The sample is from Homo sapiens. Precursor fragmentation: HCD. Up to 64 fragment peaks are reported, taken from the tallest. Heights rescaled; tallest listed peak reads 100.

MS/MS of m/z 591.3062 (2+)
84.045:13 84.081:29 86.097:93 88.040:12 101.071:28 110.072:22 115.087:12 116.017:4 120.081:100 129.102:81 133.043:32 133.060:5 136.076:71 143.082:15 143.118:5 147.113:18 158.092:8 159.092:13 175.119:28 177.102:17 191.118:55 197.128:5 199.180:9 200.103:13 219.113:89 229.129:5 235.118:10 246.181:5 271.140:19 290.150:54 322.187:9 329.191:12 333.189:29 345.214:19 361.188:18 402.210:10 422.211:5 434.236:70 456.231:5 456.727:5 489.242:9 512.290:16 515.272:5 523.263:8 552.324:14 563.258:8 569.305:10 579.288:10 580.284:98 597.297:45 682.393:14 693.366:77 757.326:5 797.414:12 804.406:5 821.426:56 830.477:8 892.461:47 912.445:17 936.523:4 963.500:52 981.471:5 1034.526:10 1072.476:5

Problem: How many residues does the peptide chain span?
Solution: The peptide has 11 residues.

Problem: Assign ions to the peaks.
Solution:
| m/z | ion |
|---|---|
| 120.08 | imm F |
| 580.28 | y5 |
| 86.10 | imm L/I |
| 219.11 | b2 |
| 693.37 | y6 |
| 821.43 | y7 |
| 191.12 | a2 |
| 290.15 | b3 |
| 963.50 | y9 |
| 892.46 | y8 |
| 175.12 | y1 |
| 101.07 | imm Q |
| 271.14 | internal AAQ |
| 361.19 | b4 |
| 143.08 | internal AA |
| 84.05 | imm Q-NH3 |
| 200.10 | internal AQ |
| 115.09 | internal AA-CO |
| 402.21 | y7-H2O++ |
| 1034.53 | y10 |
| 489.24 | b5 |
| 322.19 | y2 |
| 523.26 | y4 |
| 158.09 | y1-NH3 |
| 563.26 | y5-NH3 |
| 804.41 | y7-NH3 |

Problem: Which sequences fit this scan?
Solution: FAAAQIGNSFR, secure

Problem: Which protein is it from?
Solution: Glycine--tRNA ligase (GARS1, P41250), residues 321 to 331.

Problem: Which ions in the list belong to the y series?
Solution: y1, y2, y4, y5, y6, y7, y8, y9 and y10.

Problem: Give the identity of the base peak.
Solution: Ion: imm F. m/z: 120.081. Corresponds to the immonium ion of phenylalanine.